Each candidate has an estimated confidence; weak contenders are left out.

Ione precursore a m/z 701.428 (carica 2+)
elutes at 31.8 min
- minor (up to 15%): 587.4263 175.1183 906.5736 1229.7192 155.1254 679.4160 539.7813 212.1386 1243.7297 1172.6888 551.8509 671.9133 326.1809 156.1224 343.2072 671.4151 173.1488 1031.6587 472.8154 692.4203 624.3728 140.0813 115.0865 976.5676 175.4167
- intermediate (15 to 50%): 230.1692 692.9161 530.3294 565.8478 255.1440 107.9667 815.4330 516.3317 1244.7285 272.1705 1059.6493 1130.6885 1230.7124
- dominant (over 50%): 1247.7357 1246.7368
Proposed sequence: (+229.16)-K(+229.16)STGGK(+42.01)APR (highly likely, 85%)
Formula: C55[13C]8H110N16[15N]2O17 | Theoretical neutral mass: 1400.8505 Da | Intensity explained: 44% | Cleavages seen: 4 of 8 | Measured neutral mass: 1400.841 Da | Residues whose order the peaks leave open: S2-K6
What each peak is: 230.17 -> intact tag | 692.92 -> prec-17^2 | 530.33 -> b6^2 | 565.85 -> b7^2 | 255.14 -> y2-17 | 815.43 -> y8 | 272.17 -> y2 | 1059.65 -> b6 | 1130.69 -> b7 | 587.43 -> b1 | 175.12 -> y1 | 326.18 -> y3-17 | 343.21 -> y3 | 1031.66 -> a6 | 692.42 -> prec-18^2

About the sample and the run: Material from Mus musculus was analysed. Sample conditions: material: CD4+ T cell blasts; extract: streptavidin affinity purification; mixed: p110δ-AviTag vs control pull-down, unstimulated vs TCR-stimulated. Digest: trypsin. The peptide ions were fragmented by HCD; the mass spectrometer was Q Exactive Plus.